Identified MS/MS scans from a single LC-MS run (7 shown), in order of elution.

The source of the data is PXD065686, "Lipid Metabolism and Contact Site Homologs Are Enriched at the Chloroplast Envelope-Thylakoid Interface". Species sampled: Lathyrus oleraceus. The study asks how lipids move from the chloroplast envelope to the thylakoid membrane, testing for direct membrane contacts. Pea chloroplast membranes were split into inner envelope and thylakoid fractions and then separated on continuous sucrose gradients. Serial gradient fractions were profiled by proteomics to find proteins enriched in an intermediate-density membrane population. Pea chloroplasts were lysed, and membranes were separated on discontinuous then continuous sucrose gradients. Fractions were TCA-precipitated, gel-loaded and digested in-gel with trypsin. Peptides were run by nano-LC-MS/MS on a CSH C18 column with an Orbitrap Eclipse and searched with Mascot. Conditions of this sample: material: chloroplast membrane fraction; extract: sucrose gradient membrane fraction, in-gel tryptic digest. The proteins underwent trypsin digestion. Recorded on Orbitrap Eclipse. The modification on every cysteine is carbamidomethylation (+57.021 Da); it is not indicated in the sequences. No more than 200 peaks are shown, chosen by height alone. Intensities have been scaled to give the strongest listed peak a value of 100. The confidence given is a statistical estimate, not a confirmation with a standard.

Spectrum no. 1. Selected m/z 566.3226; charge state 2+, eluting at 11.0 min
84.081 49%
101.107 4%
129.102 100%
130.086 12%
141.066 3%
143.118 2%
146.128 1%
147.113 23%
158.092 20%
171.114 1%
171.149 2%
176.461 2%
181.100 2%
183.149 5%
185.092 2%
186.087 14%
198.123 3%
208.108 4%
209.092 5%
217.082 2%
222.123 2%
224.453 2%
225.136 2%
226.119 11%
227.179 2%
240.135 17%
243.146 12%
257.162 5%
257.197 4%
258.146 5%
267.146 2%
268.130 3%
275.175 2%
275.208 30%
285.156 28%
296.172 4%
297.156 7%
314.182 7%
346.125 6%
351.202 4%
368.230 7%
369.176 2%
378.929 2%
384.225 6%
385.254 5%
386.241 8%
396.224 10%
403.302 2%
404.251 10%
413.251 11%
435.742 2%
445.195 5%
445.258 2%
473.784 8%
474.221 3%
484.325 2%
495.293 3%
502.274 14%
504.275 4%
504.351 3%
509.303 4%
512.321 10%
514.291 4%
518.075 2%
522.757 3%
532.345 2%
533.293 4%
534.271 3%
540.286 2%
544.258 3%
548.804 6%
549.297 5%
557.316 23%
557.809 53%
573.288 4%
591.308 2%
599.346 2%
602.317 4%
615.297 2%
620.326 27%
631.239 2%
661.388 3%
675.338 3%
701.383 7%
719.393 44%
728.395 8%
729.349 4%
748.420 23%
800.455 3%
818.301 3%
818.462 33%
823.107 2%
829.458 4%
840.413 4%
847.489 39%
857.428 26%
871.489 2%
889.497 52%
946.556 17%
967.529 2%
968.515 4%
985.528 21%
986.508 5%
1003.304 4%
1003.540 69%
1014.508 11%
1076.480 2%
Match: KNAVVSEEKK
Match confidence: 99%
Chemical formula: C48H86N14O17; Explained intensity: 78%; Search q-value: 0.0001
Matched peaks: y(1)-H2O (129.10); y(9) (1003.54); prec-NH3²⁺ (557.81); y(8) (889.50); immonium K-NH3 (84.08); y(6) (719.39); y(7) (818.46); y(2) (275.21); internal-NAV (285.16); y(5) (620.33); b(8) (857.43); prec-H2O²⁺ (557.32); y(1) (147.11); b(9) (985.53); internal-NA-CO (158.09); internal-EK-H2O (240.14); y(9)²⁺ (502.27); internal-NA (186.09); y(1)-NH3 (130.09); b(2) (243.15); b(4) (413.25); b(2)-NH3 (226.12); b(5) (512.32); b(4)-NH3 (396.22); y(3) (404.25); b(7) (728.40); y(3)-H2O (386.24); y(6)-H2O (701.38); b(3)-NH3 (297.16); b(3) (314.18); internal-NAVV (384.23); internal-SEE (346.13); internal-EK (258.15); a(4) (385.25); internal-VSEE (445.20); y(9)-NH3 (986.51); a(1) (101.11); y(2)-H2O (257.20); y(5)-H2O (602.32); y(4) (533.29); b(9)-NH3 (968.52); b(3)-H2O (296.17); b(8)-NH3 (840.41); y(7)-H2O (800.46); b(5)-NH3 (495.29); internal-SEEK (474.22); y(8)²⁺ (445.26); internal-SE (217.08); internal-AV-CO (143.12); y(8)-H2O (871.49); b(6) (599.35); b(9)-H2O (967.53); a(5) (484.33); b(2)-H2O (225.14); internal-AV (171.11)

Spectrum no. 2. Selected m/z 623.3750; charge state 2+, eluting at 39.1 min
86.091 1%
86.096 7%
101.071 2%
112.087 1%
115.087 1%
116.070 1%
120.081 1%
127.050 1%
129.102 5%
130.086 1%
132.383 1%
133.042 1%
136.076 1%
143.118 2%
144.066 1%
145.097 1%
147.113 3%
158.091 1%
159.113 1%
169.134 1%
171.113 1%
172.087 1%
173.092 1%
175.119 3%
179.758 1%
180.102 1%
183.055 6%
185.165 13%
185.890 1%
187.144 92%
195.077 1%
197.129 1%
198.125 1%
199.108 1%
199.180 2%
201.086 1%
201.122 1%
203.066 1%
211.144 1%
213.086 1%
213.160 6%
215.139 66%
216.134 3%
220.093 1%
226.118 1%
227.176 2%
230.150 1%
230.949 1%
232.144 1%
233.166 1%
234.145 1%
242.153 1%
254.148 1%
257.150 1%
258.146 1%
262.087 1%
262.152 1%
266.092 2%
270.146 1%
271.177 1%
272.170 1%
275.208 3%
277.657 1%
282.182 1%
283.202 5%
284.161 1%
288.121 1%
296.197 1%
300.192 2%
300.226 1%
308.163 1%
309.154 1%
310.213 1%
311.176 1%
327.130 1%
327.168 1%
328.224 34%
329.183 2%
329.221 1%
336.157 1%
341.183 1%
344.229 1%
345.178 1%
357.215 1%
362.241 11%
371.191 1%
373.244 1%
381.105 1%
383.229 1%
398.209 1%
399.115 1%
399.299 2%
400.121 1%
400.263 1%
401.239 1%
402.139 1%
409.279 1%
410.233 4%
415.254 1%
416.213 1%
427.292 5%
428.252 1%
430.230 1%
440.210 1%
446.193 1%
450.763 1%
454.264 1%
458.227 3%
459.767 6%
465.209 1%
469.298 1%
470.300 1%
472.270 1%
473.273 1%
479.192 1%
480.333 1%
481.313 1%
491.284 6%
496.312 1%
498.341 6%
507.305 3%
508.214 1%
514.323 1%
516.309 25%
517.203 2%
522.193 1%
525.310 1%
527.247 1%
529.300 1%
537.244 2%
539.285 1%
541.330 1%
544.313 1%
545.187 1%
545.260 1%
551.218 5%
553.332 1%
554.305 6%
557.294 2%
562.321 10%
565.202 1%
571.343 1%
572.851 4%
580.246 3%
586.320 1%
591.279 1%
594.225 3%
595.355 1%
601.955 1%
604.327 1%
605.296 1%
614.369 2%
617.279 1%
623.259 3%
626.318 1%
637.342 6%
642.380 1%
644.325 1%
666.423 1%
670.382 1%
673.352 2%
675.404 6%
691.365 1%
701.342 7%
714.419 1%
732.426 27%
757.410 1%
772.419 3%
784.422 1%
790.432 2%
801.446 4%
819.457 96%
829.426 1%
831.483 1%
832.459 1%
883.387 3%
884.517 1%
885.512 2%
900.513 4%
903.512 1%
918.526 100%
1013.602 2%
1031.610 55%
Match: TLIVSGLAESKK
Match confidence: 99%
Chemical formula: C55H100N14O18; Explained intensity: 81%; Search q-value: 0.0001
Matched peaks: y(9) (918.53); y(8) (819.46); a(2) (187.14); b(2) (215.14); y(10) (1031.61); b(3) (328.22); y(7) (732.43); y(10)²⁺ (516.31); internal-IV-CO (185.17); y(3) (362.24); y(5) (562.32); immonium L/I (86.10); y(9)²⁺ (459.77); internal-IV (213.16); y(6) (675.40); y(4) (491.28); b(4) (427.29); y(1)-H2O (129.10); y(11)²⁺ (572.85); y(9)-H2O (900.51); y(8)-H2O (801.45); y(8)²⁺ (410.23); y(2) (275.21); y(1) (147.11); internal-SK (216.13); y(10)-H2O²⁺ (507.31); prec-H2O²⁺ (614.37); y(10)-H2O (1013.60); internal-LI (227.18); internal-LI-CO (199.18); internal-SGLA (329.18); a(4) (399.30); internal-GL-CO (143.12); internal-IVS (300.19); y(1)-NH3 (130.09); internal-ESK (345.18); internal-IVSG (357.22); b(5) (514.32); y(4)-H2O (473.27); b(5)-H2O (496.31); internal-SGL (258.15); b(3)-H2O (310.21); internal-AESK (416.21); internal-AE (201.09); internal-ESK-H2O (327.17); b(2)-H2O (197.13); internal-AE-CO (173.09); internal-GL (171.11); internal-AES (288.12); b(6)-H2O (553.33); y(3)-H2O (344.23); y(7)-H2O (714.42); b(6) (571.34); internal-IVS-H2O (282.18); y(5)-H2O (544.31); b(7)-H2O (666.42); b(9) (884.52); a(3) (300.23); b(4)-H2O (409.28); internal-SK-H2O (198.13); internal-GLAE (371.19); y(9)-H2O²⁺ (450.76)

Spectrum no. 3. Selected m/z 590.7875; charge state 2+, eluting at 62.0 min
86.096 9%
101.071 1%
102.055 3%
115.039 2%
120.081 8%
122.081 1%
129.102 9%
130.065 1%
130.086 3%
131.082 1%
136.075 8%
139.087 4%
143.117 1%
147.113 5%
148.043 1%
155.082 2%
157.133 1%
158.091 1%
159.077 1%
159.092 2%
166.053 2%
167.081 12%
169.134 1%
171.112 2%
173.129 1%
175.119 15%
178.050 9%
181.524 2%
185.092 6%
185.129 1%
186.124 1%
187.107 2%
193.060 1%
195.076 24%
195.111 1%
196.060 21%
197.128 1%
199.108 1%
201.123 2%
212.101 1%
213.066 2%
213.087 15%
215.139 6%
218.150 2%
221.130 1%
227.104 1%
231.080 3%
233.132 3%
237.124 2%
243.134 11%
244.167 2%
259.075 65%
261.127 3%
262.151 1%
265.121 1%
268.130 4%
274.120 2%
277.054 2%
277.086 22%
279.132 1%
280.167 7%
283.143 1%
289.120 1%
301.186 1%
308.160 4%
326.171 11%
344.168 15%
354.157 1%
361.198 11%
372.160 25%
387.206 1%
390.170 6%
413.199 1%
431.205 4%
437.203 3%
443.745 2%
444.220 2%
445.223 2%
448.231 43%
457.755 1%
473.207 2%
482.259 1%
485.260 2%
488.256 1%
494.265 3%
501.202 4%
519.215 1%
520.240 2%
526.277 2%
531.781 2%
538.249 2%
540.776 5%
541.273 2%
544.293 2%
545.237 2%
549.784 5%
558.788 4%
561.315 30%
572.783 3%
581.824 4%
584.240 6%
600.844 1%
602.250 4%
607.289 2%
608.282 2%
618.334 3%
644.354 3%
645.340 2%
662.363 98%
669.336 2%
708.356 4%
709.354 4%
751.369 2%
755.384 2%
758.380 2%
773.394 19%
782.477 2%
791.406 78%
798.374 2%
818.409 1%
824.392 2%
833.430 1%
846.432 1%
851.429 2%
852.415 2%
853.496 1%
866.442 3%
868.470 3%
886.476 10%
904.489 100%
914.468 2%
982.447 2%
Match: EM[+15.9949]LETLSWR
Match confidence: 99%
Chemical formula: C51H81N13O17S; Explained intensity: 68%; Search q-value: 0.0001
Matched peaks: y(7) (904.49); y(5) (662.36); y(6) (791.41); b(2)-H2O (259.08); y(3) (448.23); y(4) (561.32); b(3)-H2O (372.16); b(2) (277.09); y(6)-H2O (773.39); b(2)-CH4SO (213.09); y(1) (175.12); y(2) (361.20); b(3)-CH4SO (326.17); internal-LE (243.13); y(7)-H2O (886.48); immonium L/I (86.10); b(3) (390.17); internal-TL (215.14); b(4)-H2O (501.20); b(5)-H2O (602.25); y(3)-NH3 (431.21); prec-CH4SO²⁺ (558.79); y(5)-H2O (644.35); internal-M[+15.9949]L-CO (233.13); a(1) (102.06); internal-M[+15.9949]L (261.13); internal-LS (201.12); y(7)-H2O²⁺ (443.75); y(4)-NH3 (544.29); immonium W (159.09); internal-SW (274.12); y(5)-NH3 (645.34); internal-TL-H2O (197.13); b(4) (519.22); y(6)-H2O²⁺ (387.21); internal-LS-CO (173.13); y(1)-NH3 (158.09)

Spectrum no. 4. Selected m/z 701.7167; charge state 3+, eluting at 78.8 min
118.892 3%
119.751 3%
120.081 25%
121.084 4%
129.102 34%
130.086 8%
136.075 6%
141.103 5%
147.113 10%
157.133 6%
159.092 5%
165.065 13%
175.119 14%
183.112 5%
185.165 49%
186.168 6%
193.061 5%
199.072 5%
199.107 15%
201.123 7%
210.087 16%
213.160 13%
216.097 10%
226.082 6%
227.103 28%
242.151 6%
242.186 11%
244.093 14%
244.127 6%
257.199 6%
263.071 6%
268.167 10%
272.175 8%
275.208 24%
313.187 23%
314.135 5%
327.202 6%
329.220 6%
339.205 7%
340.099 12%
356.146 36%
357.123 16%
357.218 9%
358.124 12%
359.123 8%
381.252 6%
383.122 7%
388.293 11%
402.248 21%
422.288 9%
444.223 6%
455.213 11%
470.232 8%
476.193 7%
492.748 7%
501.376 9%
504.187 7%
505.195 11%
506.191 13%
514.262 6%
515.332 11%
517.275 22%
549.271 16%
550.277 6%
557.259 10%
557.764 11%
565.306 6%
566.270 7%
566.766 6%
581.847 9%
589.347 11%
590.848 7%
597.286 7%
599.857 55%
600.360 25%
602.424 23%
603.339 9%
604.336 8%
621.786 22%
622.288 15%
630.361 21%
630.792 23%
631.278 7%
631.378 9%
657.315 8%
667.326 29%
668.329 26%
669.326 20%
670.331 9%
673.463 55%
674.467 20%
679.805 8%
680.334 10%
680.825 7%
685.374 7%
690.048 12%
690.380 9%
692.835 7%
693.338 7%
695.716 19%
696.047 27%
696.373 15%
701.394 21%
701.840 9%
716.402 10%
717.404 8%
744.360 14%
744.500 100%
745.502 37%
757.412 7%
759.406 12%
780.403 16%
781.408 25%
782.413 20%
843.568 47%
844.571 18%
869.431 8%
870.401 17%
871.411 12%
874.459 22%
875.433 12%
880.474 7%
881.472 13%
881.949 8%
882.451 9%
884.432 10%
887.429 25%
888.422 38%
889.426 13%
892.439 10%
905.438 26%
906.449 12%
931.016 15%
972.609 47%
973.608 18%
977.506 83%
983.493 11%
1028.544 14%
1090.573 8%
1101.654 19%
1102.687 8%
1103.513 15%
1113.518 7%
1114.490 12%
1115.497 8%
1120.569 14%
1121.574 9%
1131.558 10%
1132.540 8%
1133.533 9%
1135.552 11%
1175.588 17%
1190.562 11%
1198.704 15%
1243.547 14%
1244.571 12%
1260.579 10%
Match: QDIKEFGSPEEVAATLIKK
Match confidence: 99%
Chemical formula: C94H155N23O31; Explained intensity: 44%; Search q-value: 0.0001
Matched peaks: y(7) (744.50); y(6) (673.46); y(11)²⁺ (599.86); y(8) (843.57); y(9) (972.61); y(7) iso1 (745.50); internal-PEE (356.15); y(1)-H2O (129.10); internal-PE (227.10); prec-NH3³⁺ (696.05); b(8) (905.44); b(8)-H2O (887.43); y(11)²⁺ iso1 (600.36); immonium F (120.08); y(2) (275.21); y(5) (602.42); b(11)²⁺ (630.79); b(11)-H2O²⁺ (621.79); y(6) iso1 (674.47); y(10) (1101.65); prec-H2O³⁺ (695.72); y(9) iso1 (973.61); y(8) iso1 (844.57); b(11)-H2O²⁺ iso1 (622.29); internal-PE-CO (199.11); y(11) (1198.70); b(2) (244.09); b(6)-NH3 (744.36); b(11)-NH3 (1243.55); b(8) iso1 (906.45); internal-IK (242.19); internal-PEEV (455.21); y(3) (388.29); b(11) (1260.58); a(2) (216.10); y(1) (147.11); y(8)²⁺ (422.29); y(4) (501.38); y(1)-NH3 (130.09); b(10)²⁺ (566.27); b(9)-H2O²⁺ (492.75); y(11)-H2O²⁺ (590.85); b(5)-NH3 (597.29); b(10)-H2O (1113.52); b(2)-H2O (226.08); b(10)²⁺ iso1 (566.77); y(2)-H2O (257.20); internal-AAT (244.13); internal-VAA (242.15); internal-SPE (314.14); immonium F iso1 (121.08)

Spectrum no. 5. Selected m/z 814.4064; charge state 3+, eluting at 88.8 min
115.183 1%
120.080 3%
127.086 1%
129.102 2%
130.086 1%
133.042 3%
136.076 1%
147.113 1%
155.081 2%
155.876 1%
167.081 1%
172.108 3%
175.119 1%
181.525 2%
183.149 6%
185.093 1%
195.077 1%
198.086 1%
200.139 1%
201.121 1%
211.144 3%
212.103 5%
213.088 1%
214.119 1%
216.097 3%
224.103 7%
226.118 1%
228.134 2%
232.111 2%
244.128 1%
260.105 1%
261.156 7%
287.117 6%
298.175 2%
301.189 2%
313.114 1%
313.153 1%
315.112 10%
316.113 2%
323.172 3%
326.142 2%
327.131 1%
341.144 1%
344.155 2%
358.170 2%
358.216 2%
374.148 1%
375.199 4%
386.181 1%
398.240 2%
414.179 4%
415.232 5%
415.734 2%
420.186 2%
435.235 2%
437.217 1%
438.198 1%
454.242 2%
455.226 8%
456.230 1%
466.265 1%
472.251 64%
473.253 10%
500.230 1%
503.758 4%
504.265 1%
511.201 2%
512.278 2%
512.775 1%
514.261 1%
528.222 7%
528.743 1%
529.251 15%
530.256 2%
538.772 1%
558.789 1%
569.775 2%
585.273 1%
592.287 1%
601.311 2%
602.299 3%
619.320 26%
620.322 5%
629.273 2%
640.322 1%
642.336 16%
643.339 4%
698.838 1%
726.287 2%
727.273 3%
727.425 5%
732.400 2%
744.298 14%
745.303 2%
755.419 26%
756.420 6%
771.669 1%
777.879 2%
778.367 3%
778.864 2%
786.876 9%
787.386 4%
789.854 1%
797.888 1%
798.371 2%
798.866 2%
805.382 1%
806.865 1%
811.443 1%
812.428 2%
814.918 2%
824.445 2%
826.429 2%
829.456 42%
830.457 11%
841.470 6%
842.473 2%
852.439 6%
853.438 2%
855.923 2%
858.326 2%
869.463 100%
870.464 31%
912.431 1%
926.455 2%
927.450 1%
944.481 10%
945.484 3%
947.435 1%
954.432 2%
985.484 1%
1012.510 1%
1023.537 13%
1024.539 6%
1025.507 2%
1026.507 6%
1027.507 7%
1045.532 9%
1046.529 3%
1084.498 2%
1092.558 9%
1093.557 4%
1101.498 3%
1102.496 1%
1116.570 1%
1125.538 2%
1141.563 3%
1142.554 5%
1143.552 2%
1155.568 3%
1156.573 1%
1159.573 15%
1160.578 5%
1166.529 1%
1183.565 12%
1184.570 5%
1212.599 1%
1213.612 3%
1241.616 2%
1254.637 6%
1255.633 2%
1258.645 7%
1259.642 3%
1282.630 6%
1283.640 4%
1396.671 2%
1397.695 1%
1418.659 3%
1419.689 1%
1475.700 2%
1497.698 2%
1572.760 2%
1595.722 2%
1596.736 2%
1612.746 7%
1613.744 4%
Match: RWADILNPGCVNTDPIFPNNK
Match confidence: 99%
Chemical formula: C108H165N31O32S; Explained intensity: 81%; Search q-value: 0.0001
Matched peaks: b(7) (869.46); y(4) (472.25); y(7) (829.46); b(7) iso1 (870.46); y(5) (619.32); b(6) (755.42); b(5) (642.34); y(10) (1159.57); b(4) (529.25); b(9) (1023.54); b(10) (1183.57); y(7) iso1 (830.46); y(4) iso1 (473.25); y(8) (944.48); internal-PGC (315.11); y(14)²⁺ (786.88); y(9) (1045.53); y(4)-NH3 (455.23); y(11) (1258.65); b(14) (1612.75); y(2) (261.16); internal-PGCVN (528.22); b(11) (1282.63); b(6) iso1 (756.42); internal-PI-CO (183.15); a(11) (1254.64); a(7) (841.47); b(7)-NH3 (852.44); b(9) iso1 (1024.54); y(10) iso1 (1160.58); y(7)²⁺ (415.23); y(10)-NH3 (1142.55); b(10) iso1 (1184.57); a(6) (727.43); y(5) iso1 (620.32); internal-NP (212.10); b(14) iso1 (1613.74); b(5) iso1 (643.34); y(3) (375.20); b(11) iso1 (1283.64); internal-PGCV (414.18); b(9)-NH3²⁺ (503.76); y(5)-NH3 (602.30); y(8) iso1 (945.48); a(10) (1155.57); y(11) iso1 (1259.64); internal-NT (216.10); y(9) iso1 (1046.53); y(14)-NH3²⁺ (778.37); immonium C(cam) (133.04); y(10)-H2O (1141.56); y(12) (1418.66); immonium F (120.08); internal-PI (211.14); b(12) (1396.67); y(6) (732.40); a(7) iso1 (842.47); b(14)-NH3²⁺ (798.37); y(7)-NH3 (812.43); b(18)-NH3²⁺ (1025.51); y(1)-H2O (129.10); internal-PGCVNT (629.27); y(4)-H2O (454.24); b(7)²⁺ (435.24); b(7)-NH3 iso1 (853.44); internal-CV-CO (232.11); b(14)-NH3²⁺ iso1 (798.87); y(7)²⁺ iso1 (415.73); y(10)-NH3 iso1 (1143.55); y(14)-NH3²⁺ iso1 (778.86); y(13) (1475.70); a(11) iso1 (1255.63); b(14)-NH3 iso1 (1596.74); y(3)-NH3 (358.17); y(14) (1572.76); internal-LN (228.13); y(14)-H2O²⁺ (777.88); internal-PG (155.08); y(11)-NH3 (1241.62); internal-PGC iso1 (316.11); b(14)-NH3 (1595.72); b(9)²⁺ (512.28); b(4) iso1 (530.26); internal-VN (214.12); y(1) (147.11); a(10) iso1 (1156.57); b(17)²⁺ (985.48); internal-NT-H2O (198.09); b(10)-NH3 (1166.53); y(4)-NH3 iso1 (456.23); internal-CV (260.11); b(9)-NH3²⁺ iso1 (504.27); internal-CVN (374.15); b(12)²⁺ (698.84); b(10)²⁺ (592.29); y(9)-H2O²⁺ (514.26); internal-DP (213.09); internal-DP-CO (185.09); y(2)-NH3 (244.13); internal-PG-CO (127.09); internal-LN-CO (200.14); y(1)-NH3 (130.09)

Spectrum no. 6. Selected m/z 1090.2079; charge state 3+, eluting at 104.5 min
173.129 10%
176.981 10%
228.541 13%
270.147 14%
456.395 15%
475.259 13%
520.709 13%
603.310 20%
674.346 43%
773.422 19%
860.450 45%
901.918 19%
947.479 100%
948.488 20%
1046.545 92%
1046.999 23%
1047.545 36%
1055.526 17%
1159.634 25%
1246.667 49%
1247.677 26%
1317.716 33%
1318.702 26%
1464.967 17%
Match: LSSSPEEKTEVDTFNSSLASLVSSVAQNDVK
Match confidence: 90%
Chemical formula: C138H226N36O55; Explained intensity: 81%; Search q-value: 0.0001
Matched peaks: y(9) (947.48); y(10) (1046.55); y(12) (1246.67); y(8) (860.45); y(6) (674.35); y(10) iso1 (1047.55); y(13) (1317.72); y(12) iso1 (1247.68); y(11) (1159.63); b(20)-NH3²⁺ (1047.00); y(9) iso1 (948.49); y(5) (603.31); y(7) (773.42); b(3)-H2O (270.15); y(4) (475.26); a(2) (173.13)

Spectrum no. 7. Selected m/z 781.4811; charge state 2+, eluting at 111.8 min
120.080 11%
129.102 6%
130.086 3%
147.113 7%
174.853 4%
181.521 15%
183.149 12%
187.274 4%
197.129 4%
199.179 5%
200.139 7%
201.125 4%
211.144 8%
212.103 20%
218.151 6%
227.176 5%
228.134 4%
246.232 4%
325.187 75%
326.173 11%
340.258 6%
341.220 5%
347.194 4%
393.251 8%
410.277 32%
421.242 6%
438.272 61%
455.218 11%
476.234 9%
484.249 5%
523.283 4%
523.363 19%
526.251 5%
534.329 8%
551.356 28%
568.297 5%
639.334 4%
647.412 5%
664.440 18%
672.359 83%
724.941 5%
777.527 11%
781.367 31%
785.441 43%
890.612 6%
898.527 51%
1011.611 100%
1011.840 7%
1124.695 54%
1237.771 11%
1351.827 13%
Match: LPNLIILLPVEEAK
Match confidence: 99%
Chemical formula: C74H128N16O20; Explained intensity: 88%; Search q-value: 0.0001
Matched peaks: y(9) (1011.61); y(6) (672.36); b(3) (325.19); b(4) (438.27); y(10) (1124.70); y(8) (898.53); y(7) (785.44); a(4) (410.28); b(5) (551.36); internal-PN (212.10); a(5) (523.36); b(6) (664.44); y(12) (1351.83); a(2) (183.15); internal-PVEE (455.22); y(11) (1237.77); b(7) (777.53); internal-PVE (326.17); y(4) (476.23); b(2) (211.14); b(5)-NH3 (534.33); y(2)-H2O (200.14); y(1) (147.11); b(4)-NH3 (421.24); b(8) (890.61); y(1)-H2O (129.10); y(2) (218.15); internal-LII (340.26); y(13)²⁺ (724.94); internal-PVEEA (526.25); b(6)-NH3 (647.41); internal-NLI (341.22); internal-LI-CO (199.18); internal-LI (227.18); internal-PV (197.13); internal-NL (228.13); y(3) (347.19); y(2)-NH3 (201.13); y(1)-NH3 (130.09)